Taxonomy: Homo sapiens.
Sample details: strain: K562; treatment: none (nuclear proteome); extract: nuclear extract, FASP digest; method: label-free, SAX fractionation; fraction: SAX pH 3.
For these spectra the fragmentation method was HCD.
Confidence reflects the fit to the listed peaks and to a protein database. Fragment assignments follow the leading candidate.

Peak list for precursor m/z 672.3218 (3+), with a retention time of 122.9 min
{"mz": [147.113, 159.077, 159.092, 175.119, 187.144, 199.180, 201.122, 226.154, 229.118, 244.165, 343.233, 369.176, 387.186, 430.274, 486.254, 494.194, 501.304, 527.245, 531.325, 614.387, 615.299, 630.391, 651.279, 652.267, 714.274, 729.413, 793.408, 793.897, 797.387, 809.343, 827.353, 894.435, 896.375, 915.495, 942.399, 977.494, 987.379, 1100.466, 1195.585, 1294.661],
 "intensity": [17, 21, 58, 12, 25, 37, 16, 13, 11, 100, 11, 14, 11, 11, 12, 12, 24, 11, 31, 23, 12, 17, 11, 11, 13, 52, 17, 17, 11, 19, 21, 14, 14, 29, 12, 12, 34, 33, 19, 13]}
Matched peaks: {"y1": 147.113, "y2": 244.165, "y3": 343.233, "y5": 501.304, "y6": 614.387, "y7": 729.413, "y8": 915.495, "b2": 159.077, "b7": 714.274, "b8": 827.353, "b9": 987.379, "b9²⁺": 494.194, "b10": 1100.466, "y2-H2O": 226.154, "b8-H2O": 809.343, "IS internal": 201.122, "DI internal": 229.118, "DISA internal": 387.186, "immonium W": 159.092}
What it could be:
* SASDDHTIC[Carbamidomethyl]LWDISAVPK [0.99]
Formula: C87H135N23O30S; Mass error: -1.5 ppm; Share of listed intensity explained: 61%; Bonds covered: 11 of 17; Precursor neutral mass: 2013.944 Da; Stretches of unproven order: S1-A2, S3-T7, S14-A15